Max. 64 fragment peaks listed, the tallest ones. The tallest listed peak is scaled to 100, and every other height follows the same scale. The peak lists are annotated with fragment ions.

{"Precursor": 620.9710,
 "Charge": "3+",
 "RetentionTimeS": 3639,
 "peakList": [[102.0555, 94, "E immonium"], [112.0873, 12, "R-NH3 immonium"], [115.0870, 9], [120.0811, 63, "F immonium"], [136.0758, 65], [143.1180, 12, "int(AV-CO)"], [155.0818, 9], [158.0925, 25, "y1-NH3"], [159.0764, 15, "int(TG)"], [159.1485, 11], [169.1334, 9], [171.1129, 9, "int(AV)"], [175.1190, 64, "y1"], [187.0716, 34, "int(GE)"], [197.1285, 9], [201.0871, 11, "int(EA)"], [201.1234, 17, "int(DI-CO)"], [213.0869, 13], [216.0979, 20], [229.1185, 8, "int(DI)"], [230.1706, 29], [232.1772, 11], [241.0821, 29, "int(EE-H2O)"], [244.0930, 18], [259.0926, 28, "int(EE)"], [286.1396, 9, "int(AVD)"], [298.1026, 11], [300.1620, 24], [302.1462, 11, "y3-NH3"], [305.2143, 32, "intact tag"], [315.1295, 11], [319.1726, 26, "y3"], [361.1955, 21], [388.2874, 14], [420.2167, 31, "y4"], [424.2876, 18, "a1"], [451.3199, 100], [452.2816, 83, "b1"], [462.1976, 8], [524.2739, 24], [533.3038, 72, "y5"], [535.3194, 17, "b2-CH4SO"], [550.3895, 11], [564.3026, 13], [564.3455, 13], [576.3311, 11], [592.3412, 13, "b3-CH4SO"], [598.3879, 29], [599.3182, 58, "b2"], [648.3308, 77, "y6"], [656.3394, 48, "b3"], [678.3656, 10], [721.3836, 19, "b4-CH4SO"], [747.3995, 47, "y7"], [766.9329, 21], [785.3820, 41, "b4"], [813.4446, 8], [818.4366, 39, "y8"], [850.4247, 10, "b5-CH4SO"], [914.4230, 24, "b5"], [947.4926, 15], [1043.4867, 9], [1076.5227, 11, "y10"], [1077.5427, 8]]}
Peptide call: (tmtpro)-FM(ox)GEEEAVDITGSR - favoured; (tmtpro)-FM(ox)GEEEAVDLTGSR - outside chance
The sequence fits with Ile and with Leu.
Measured neutral mass: 1859.891 Da

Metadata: The material is from Arabidopsis thaliana. The protease used was trypsin. Peptides were fragmented with HCD and the spectra were recorded on Q Exactive HF.